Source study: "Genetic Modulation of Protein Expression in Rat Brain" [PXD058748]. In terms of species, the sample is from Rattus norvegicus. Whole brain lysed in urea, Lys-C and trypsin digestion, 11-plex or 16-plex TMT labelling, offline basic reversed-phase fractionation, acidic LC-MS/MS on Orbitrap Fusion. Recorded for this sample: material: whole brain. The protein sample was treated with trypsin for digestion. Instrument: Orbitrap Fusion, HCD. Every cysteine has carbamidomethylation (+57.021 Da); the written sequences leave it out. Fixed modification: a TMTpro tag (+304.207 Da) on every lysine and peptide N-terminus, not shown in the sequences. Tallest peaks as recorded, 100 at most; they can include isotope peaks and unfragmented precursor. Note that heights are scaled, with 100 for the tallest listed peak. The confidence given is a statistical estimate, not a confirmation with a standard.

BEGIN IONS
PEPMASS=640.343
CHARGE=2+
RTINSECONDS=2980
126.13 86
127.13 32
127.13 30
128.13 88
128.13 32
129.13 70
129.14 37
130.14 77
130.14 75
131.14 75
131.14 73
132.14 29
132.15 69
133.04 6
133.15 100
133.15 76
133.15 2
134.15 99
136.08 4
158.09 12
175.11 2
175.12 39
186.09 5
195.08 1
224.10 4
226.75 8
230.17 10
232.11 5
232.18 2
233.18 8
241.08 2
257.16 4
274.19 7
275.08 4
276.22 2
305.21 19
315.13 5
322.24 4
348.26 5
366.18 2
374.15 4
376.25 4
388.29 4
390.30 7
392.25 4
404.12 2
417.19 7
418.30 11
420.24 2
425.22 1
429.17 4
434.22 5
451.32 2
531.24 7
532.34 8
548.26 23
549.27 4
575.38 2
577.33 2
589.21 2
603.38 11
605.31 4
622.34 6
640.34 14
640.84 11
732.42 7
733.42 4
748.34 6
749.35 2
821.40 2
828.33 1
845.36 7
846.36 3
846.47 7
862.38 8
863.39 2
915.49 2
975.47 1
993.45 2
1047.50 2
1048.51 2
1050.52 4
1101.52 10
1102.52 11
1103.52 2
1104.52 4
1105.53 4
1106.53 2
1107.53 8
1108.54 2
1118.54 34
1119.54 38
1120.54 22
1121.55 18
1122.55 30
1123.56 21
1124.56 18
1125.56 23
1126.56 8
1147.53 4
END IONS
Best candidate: INAENCVR
Match confidence: very high
Other possibilities: -
Modifications: only the fixed ones
Elemental formula: C46[13C]7H91N15[15N]2O17S
Explained intensity: 78%
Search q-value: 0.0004
Protein: Kelch repeat and BTB (POZ) domain containing 2 (Predicted), isoform CRA_a (Kbtbd2, A6K117)
Stretches of unproven order: none
What each peak is:
m/z 175.12: y1
m/z 274.19: y2
m/z 434.22: y3
m/z 548.26: y4
m/z 748.34: y6
m/z 862.38: y7
m/z 418.30: b1
m/z 532.34: b2
m/z 603.38: b3
m/z 732.42: b4
m/z 846.47: b5
m/z 158.09: y1-NH3
m/z 257.16: y2-NH3
m/z 417.19: y3-NH3
m/z 531.24: y4-NH3
m/z 845.36: y7-NH3
m/z 390.30: a1
m/z 575.38: a3
m/z 640.34: p(2+)
m/z 315.13: int NAE
m/z 374.15: int NCV
m/z 404.12: int ENC
m/z 429.17: int NAEN
m/z 133.04: immonium C(cam)
m/z 305.21: whole tag
m/z 126.13: tag reporter
m/z 127.13: tag reporter
m/z 127.13: tag reporter
m/z 128.13: tag reporter
m/z 128.13: tag reporter
m/z 129.13: tag reporter
m/z 129.14: tag reporter
m/z 130.14: tag reporter
m/z 130.14: tag reporter
m/z 131.14: tag reporter
m/z 131.14: tag reporter
m/z 132.14: tag reporter
m/z 132.15: tag reporter
m/z 133.15: tag reporter
m/z 133.15: tag reporter
m/z 133.15: tag reporter
m/z 134.15: tag reporter
m/z 549.27: y4 M+1
m/z 640.84: p(2+) M+1
m/z 733.42: b4 M+1
m/z 749.35: y6 M+1
m/z 846.36: y7-NH3 M+1
m/z 863.39: y7 M+1